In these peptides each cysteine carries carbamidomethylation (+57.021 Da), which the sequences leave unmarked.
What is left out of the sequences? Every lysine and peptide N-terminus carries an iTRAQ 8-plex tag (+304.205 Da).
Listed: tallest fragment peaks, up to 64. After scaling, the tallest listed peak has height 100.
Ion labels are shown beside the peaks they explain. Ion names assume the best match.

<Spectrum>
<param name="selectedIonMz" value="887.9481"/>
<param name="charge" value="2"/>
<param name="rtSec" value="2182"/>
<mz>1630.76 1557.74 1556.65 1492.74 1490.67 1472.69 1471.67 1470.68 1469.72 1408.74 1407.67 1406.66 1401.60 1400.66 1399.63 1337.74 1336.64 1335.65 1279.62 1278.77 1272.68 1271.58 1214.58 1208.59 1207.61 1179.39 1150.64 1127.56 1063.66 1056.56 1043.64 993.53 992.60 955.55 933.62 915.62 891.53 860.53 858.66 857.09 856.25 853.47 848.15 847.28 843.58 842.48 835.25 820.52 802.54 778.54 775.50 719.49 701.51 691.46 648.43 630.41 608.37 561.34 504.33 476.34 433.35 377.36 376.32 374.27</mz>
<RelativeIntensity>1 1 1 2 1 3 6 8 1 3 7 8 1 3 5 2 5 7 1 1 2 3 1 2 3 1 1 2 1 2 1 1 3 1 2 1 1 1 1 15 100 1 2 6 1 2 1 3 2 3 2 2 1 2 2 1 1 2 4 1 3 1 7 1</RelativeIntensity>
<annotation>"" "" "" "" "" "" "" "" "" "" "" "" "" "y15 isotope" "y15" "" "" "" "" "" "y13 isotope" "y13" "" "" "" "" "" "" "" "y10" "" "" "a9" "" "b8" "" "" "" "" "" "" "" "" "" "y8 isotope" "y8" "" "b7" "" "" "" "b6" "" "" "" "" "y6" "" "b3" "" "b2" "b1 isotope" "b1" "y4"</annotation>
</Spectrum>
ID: AGAGSATLSM(ox)AYAGAR
Match confidence: 0.99
Modifications: oxidation on M10 | Formula: C67[13C]7H123N22[15N]O25S | Monoisotopic mass: 1773.8986 Da | Share of listed intensity explained: 17% | Bond coverage: 8 of 15 | Precursor neutral mass: 1773.882 Da | Residues the ladder does not order: G4-A6, S9-M10, A11-Y12, A13-R16

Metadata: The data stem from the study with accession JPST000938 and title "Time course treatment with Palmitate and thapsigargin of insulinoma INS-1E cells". This one is from Rattus rattus. Sample conditions: material: INS-1E insulinoma cells; strain: INS-1E. For digestion, trypsin was used. Acquisition details: instrument LTQ Orbitrap Velos, fragmentation CID. The fragment scans are low resolution (about ±0.5 m/z).